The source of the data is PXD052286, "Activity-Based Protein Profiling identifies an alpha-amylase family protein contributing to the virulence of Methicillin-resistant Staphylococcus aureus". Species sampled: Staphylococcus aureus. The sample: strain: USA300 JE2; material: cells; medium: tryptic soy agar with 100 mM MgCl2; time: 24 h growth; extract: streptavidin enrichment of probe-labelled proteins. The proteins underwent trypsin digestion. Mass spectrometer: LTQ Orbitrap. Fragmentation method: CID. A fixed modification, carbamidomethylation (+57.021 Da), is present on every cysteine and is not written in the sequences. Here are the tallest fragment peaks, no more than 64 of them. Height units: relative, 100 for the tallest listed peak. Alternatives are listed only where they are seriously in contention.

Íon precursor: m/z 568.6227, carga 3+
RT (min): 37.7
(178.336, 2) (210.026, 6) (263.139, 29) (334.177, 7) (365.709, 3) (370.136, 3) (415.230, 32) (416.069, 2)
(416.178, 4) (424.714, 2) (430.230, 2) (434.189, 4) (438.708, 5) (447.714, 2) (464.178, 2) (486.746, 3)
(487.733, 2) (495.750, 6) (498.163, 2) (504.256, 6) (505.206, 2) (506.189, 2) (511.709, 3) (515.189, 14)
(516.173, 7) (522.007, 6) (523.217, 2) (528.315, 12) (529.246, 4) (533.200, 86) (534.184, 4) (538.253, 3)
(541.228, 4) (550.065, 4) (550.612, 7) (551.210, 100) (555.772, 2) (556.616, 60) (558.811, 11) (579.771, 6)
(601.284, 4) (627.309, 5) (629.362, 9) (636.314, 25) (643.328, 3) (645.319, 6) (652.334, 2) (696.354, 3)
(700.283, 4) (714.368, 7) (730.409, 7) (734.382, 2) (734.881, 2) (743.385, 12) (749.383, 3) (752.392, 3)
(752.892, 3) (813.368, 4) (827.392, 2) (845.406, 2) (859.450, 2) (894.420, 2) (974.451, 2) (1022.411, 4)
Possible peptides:
1. AETVEALMETTLPNGK, confident, 99%
PTMs: none
Matched intensity: 21%
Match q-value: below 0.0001
Protein match: Elongation factor Ts (tsf, P64054)
Taxon: Staphylococcus aureus
What each peak is:
ion	m/z
y7²⁺	365.709
y4	415.230
y8²⁺	430.230
y9-H2O²⁺	486.746
y9²⁺	495.750
y5	528.315
b6	601.284
y6	629.362
y12-H2O²⁺	643.328
y12²⁺	652.334
b7-H2O	696.354
b7	714.368
y7	730.409
y14-H2O²⁺	743.385
y14²⁺	752.392
y14²⁺ 13C	752.892
b8-H2O	827.392
b8	845.406
y8	859.450
b9	974.451